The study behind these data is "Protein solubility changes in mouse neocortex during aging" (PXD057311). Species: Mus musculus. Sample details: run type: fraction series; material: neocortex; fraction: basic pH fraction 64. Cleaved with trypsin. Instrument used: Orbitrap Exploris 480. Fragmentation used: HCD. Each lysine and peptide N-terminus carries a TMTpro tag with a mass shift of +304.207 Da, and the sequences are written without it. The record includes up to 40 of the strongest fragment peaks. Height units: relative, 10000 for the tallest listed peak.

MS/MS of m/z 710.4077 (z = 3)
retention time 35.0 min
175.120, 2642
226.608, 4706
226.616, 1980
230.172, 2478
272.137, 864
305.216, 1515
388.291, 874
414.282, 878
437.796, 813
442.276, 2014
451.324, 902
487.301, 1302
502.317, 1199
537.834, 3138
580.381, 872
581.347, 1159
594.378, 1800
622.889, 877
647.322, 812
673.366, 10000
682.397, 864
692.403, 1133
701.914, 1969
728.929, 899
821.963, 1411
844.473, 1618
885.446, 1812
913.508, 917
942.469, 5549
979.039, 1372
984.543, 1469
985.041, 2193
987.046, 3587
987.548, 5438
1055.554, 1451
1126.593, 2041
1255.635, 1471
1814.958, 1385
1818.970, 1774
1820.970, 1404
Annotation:
  175.120 y1
  272.137 y2-NH3
  305.216 cleaved tag
  414.282 a1
  437.796 b2^2
  442.276 b1
  487.301 y4
  502.317 b3^2
  537.834 b4^2
  594.378 b5^2
  622.889 b6^2
  673.366 y6
  728.929 b8^2
  821.963 b10^2
  844.473 y13^2
  885.446 y8
  942.469 y9
  1055.554 y10
  1126.593 y11
  1255.635 y12
Peptide candidates:
  HKEAIGPDGEVVNR, 0.99
Modified residues: only the fixed ones
Elemental formula: C80[13C]14H155N23[15N]4O28
Protein match: Caskin-1 (Caskin1, Q6P9K8)
Position in protein: 1051-1064
Species: Mus musculus
Order not fixed by the main ion series: P7-D8, G9-E10, V11-N13